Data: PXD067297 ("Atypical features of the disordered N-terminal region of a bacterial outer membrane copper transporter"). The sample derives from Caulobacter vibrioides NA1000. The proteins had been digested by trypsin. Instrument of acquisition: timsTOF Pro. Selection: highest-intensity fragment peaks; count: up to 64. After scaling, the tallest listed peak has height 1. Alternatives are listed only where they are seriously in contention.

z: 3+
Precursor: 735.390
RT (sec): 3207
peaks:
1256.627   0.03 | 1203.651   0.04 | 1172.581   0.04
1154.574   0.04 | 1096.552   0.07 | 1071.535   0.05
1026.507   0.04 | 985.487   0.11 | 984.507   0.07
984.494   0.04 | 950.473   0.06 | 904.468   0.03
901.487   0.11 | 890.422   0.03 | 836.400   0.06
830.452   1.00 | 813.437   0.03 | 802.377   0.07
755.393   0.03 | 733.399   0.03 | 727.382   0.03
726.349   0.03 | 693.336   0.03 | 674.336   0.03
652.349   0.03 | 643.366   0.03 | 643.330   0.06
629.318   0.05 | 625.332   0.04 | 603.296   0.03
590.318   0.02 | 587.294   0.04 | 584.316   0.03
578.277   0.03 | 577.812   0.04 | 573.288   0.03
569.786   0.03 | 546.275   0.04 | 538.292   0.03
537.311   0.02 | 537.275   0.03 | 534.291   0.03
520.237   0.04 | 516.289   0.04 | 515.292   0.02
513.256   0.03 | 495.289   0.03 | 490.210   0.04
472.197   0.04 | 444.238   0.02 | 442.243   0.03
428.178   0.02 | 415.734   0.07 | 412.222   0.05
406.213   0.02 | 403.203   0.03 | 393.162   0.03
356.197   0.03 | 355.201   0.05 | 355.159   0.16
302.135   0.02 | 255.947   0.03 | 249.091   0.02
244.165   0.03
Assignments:
733.40,y6
830.45,y7
415.73,y7(2+)
901.49,y8
490.21,b5
603.30,b6
674.34,b7
813.44,y7-17
442.24,y8-18(2+)
472.20,b5-18
984.49,b10-18
985.49,b10-17
1071.54,b11-18
1172.58,b12-18
412.22,PSIN internal
Peptide call: TGTTELAQSLSTLAPSINFPR, very likely, 90%
PTMs: none
Molecular formula: C96H158N26O33
Explained intensity: 47%
Cleavages seen: 6 of 20
Measured neutral mass: 2203.148 Da
Order not fixed by the main ion series: T1-E5, Q8-L13, S16-R21